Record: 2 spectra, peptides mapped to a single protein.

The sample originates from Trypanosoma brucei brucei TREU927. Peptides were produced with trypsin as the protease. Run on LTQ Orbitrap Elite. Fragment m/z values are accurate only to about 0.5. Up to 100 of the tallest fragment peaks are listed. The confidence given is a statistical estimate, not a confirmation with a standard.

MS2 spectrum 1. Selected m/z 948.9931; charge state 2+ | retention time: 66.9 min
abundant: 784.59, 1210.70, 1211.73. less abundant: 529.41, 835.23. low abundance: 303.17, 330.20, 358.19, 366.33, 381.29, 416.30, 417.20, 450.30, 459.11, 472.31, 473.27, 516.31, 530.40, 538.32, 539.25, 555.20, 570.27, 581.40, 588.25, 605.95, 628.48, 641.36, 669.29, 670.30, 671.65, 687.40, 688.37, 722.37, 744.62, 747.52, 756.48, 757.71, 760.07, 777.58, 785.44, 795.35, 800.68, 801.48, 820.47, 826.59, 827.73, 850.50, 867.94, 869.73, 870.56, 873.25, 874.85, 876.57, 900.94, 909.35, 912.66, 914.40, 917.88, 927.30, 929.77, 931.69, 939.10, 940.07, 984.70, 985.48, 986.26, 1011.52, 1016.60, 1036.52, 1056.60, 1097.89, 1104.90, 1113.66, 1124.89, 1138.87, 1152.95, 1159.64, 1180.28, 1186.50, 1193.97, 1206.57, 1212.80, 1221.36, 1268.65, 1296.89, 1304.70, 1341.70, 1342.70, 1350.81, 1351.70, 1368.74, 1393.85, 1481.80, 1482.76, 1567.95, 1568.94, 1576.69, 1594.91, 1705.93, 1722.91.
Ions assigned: 303.17 = y2+, 416.30 = y3+, 529.41 = y4+, 628.48 = y5+, 869.73 = y7+, 984.70 = y8+, 1210.70 = y10+, 605.95 = y10++, 1341.70 = y11+, 671.65 = y11++, 1567.95 = y13+, 835.23 = y14++, 330.20 = b3+, 687.40 = b6+, 1368.74 = b12+, 1481.80 = b13+, 538.32 = b5-H2O+, 669.29 = b6-H2O+, 1350.81 = b12-H2O+, 784.59 = b7+ or y13++, 940.07 = parent-H2O++, 417.20 = y3+ isotope, 530.40 = y4+ isotope, 539.25 = b5-H2O+ isotope, 670.30 = b6-H2O+ isotope, 688.37 = b6+ isotope, 870.56 = y7+ isotope, 1211.73 = y10+ isotope, 1342.70 = y11+ isotope, 1482.76 = b13+ isotope, 1568.94 = y13+ isotope
What it could be:
  EVTPEMPEDLQVLLQR - 99%

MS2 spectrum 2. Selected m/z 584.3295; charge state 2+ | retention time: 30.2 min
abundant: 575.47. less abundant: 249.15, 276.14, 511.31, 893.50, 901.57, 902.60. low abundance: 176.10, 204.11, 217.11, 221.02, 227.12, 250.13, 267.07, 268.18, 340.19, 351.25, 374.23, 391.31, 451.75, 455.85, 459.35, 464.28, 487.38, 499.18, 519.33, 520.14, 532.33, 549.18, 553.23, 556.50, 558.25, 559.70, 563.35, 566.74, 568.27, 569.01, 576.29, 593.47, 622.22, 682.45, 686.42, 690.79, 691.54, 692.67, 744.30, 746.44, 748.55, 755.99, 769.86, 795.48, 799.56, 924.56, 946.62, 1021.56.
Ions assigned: 204.11 = y2+, 351.25 = y3+, 464.28 = y4+, 691.54 = y6+, 901.57 = y8+, 267.07 = b2+, 249.15 = b2-H2O+, 558.25 = b5-H2O+, 799.56 = b7-H2O+, 575.47 = parent-H2O++, 902.60 = y8+ isotope
What it could be:
  EHPLVQLFGK - 99%

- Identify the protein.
  RNA-editing substrate-binding complex 8 protein HEAT repeats domain-containing protein (Tb10.6k15.0150, Q389W4).

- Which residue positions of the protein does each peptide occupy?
  EHPLVQLFGK (391-400), EVTPEMPEDLQVLLQR (518-533).

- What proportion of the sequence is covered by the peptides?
  In residues: 26 of 545, or 5%.